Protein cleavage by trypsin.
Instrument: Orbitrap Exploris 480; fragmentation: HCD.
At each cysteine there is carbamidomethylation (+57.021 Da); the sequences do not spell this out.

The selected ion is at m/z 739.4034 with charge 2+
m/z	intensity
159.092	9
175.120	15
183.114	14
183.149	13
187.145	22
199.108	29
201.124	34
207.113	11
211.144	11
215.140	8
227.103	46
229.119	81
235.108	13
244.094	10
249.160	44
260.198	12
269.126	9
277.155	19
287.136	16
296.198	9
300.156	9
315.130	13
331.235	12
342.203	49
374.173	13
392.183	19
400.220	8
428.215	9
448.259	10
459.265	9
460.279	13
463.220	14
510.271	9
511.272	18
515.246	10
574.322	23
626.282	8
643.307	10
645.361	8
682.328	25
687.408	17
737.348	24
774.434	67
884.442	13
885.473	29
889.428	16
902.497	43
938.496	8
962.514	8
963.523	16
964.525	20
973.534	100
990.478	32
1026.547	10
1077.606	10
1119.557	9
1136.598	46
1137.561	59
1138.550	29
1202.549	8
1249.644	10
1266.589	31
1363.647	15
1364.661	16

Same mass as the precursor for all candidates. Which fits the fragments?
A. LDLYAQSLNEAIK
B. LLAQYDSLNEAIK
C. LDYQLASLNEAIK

Best fit: A
b and y ions that find a matching peak: 11 for A, 6 for B and 8 for C.

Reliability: almost certain
Peaks accounted for: 201.124 a2, 229.119 b2, 260.198 y2, 269.126 AQS-H2O internal, 287.136 AQS internal, 315.130 NEA internal, 331.235 y3, 342.203 b3, 392.183 DLY internal, 400.220 AQSL internal, 428.215 LNEA internal, 460.279 y4, 463.220 DLYA internal, 574.322 y5, 687.408 y6, 774.434 y7, 885.473 y8-NH3, 902.497 y8, 973.534 y9, 1136.598 y10